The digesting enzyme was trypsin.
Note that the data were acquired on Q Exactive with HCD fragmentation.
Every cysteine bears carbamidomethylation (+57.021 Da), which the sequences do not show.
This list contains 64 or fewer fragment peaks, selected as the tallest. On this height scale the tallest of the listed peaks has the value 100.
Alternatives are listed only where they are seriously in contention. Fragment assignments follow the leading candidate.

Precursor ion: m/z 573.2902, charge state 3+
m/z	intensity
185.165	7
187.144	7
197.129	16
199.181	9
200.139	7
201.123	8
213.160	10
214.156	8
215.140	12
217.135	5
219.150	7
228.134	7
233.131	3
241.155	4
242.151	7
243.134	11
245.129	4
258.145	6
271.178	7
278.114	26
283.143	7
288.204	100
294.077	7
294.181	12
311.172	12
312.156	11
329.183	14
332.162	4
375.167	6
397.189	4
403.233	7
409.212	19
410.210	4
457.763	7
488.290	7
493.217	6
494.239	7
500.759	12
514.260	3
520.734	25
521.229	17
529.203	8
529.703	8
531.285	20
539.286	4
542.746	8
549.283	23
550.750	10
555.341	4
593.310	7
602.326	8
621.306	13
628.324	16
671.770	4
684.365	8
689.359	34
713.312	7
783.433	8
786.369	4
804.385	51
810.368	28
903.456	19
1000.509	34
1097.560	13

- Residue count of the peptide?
  16 amino acid residues.

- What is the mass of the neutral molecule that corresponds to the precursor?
  A neutral mass of 1716.849 Da follows from (m/z − 1.00728) × 3.

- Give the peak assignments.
  288.204 -> y2, 403.233 -> y3, 531.285 -> y4, 602.326 -> y5, 689.359 -> y6, 804.385 -> y7, 903.456 -> y8, 1000.509 -> y9, 500.759 -> y9^2, 1097.560 -> y10, 549.283 -> y10^2, 278.114 -> b3, 621.306 -> b6, 271.178 -> y2-NH3, 514.260 -> y4-NH3, 786.369 -> y7-H2O, 593.310 -> a6, 197.129 -> PV internal, 217.135 -> FP-CO internal, 245.129 -> FP internal, 294.181 -> PVP internal, 312.156 -> PVD internal, 409.212 -> PPVD internal

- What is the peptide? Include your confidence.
  GGYFPVPPVDSAQDIR
Match confidence: firm
Could also be: nothing close

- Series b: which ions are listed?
  b3 and b6.

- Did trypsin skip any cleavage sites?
  Missed sites: 0.

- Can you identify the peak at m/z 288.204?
  It is y2 at m/z 288.204: the last 2 residues (IR), charge 1+.

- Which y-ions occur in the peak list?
  y2, y3, y4, y5, y6, y7, y8, y9 and y10.